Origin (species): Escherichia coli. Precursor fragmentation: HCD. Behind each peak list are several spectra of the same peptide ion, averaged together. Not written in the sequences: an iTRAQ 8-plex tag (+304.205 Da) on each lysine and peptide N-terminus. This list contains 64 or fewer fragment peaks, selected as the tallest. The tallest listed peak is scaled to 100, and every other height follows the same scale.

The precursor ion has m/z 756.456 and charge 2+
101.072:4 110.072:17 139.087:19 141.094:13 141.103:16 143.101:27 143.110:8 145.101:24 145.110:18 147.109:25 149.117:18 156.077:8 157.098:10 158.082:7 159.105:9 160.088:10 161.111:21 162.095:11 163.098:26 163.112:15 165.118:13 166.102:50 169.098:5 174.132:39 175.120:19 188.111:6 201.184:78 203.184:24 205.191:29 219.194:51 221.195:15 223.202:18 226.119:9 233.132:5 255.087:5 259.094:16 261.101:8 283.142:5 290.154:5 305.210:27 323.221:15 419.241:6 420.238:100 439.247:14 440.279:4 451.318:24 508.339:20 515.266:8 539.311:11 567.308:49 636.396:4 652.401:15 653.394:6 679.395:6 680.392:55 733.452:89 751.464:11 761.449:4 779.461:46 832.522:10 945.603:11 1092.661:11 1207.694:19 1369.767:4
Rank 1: N(+0.98)FLVPQGK - confident
Elemental formula: C56[13C]14H114N16[15N]2O18 | Monoisotopic mass: 1510.8969 Da | Bonds covered: 7 of 7 | Protein match: Large ribosomal subunit protein bL9 (rplI, P0A7R1) | Position in protein: 28-35 | Order not fixed by the main ion series: none
Annotation: [(420.238, "b1"), (733.452, "y4"), (680.392, "b3"), (567.308, "b2"), (779.461, "b4"), (305.210, "cleaved tag"), (451.318, "y1"), (508.339, "y2"), (652.401, "a3"), (945.603, "y6"), (751.464, "a4"), (1092.661, "y7"), (539.311, "a2"), (832.522, "y5"), (653.394, "a3 isotope"), (283.142, "internal PQG"), (761.449, "b4-H2O"), (101.072, "imm(Q)"), (636.396, "y3")]